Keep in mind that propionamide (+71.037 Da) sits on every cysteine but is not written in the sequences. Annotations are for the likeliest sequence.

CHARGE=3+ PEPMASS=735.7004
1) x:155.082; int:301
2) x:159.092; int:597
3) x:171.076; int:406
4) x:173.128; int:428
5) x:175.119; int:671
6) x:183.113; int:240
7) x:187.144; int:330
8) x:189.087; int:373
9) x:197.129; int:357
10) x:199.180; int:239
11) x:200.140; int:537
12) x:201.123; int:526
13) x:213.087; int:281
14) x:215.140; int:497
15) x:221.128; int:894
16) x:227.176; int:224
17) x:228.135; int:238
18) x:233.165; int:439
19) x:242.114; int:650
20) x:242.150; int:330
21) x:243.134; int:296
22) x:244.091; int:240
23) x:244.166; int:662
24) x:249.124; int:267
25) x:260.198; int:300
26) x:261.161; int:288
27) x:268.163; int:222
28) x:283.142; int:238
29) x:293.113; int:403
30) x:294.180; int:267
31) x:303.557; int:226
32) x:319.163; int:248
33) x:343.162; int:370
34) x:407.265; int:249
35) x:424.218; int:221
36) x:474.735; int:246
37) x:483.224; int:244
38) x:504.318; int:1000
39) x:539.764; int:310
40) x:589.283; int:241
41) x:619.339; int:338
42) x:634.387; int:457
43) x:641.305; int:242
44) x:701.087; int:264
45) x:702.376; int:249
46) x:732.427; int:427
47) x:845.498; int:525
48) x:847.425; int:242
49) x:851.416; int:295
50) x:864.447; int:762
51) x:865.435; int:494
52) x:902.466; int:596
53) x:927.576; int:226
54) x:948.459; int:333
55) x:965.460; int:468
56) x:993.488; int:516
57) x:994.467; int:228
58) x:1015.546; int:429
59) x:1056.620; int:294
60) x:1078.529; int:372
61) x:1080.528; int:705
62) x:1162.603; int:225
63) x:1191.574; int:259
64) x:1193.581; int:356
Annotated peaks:
260.198,y2
407.265,y3
261.161,y4++
634.387,y5
864.447,y7
993.488,y8
1080.528,y9
189.087,b2
847.425,y7-NH3
424.218,y7-NH3++
171.076,b2-H2O
242.114,b3-H2O
702.376,b7-H2O
865.435,b8-H2O
343.162,internal DLN
Assignment: STAISLFYELSEN(deam)DLNFIK
Reliability: 0.50
Next best: STAISLFYELSENDLN(deam)FIK (0.30)
These differ only in where the modification sits.
Source protein: Elongation factor 2 (EEF2, Q3SYU2)
Organism: Bos taurus
Neutral mass: 2204.079 Da

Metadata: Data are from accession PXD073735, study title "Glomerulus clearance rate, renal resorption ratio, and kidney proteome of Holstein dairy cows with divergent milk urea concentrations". The sample analysed here came from Bos taurus. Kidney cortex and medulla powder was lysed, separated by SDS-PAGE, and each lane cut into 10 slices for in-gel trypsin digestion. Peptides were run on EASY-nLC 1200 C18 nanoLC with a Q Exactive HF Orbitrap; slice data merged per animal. The sample: strain: German Holstein; material: kidney cortex and medulla; medium: total mixed ration, 15% crude protein. Peptides were produced with trypsin as the protease. The experiment used Q Exactive HF as its mass spectrometer.